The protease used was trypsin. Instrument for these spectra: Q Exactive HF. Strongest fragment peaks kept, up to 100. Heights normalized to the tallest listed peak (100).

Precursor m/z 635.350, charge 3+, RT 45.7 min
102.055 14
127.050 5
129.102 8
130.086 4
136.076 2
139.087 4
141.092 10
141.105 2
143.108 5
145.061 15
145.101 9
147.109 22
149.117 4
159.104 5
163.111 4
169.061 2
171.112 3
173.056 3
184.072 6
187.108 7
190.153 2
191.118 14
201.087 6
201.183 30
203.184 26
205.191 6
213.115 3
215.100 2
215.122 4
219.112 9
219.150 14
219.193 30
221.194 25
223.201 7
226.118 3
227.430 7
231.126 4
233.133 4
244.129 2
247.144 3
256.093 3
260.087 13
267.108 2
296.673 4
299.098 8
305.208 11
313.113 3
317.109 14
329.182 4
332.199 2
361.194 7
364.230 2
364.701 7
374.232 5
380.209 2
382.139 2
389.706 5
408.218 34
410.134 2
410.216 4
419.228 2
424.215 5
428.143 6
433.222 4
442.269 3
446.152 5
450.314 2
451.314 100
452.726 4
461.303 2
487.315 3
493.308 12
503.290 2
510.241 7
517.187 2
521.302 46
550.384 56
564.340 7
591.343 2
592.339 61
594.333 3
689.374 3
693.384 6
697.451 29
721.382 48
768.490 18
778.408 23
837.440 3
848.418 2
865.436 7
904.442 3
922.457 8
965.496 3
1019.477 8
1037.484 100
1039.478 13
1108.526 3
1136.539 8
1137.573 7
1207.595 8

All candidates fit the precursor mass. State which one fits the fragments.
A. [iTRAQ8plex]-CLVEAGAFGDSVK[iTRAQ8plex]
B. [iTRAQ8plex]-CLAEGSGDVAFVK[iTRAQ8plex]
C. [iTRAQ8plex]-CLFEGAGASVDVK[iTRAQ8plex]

Candidate B, [iTRAQ8plex]-CLAEGSGDVAFVK[iTRAQ8plex]. Series b and y, matched ions: 4 for A, 14 for B and 4 for C.

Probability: 99%
Ion assignments: 451.314: y1; 1037.484: b8; 592.339: b3; 550.384: y2; 721.382: b4; 521.302: b2; 408.218: b1; 697.451: y3; 778.408: b5; 768.490: y4; 145.061: internal GS; 191.118: internal AF-CO; 219.150: internal FV-CO; 102.055: E immonium; 317.109: internal GSGD; 260.087: internal SGD; 493.308: a2; 305.208: whole tag; 219.112: internal AF; 1019.477: b8-H2O; 922.457: b7; 1136.539: b9; 1207.595: b10; 187.108: internal DV-CO; 865.436: b6; 564.340: a3; 693.384: a4; 201.087: internal AE; 127.050: internal GS-H2O; 837.440: a6; 173.056: internal GD; 247.144: internal FV; 171.112: internal VA; 904.442: b7-H2O; 503.290: b2-H2O; 215.100: internal DV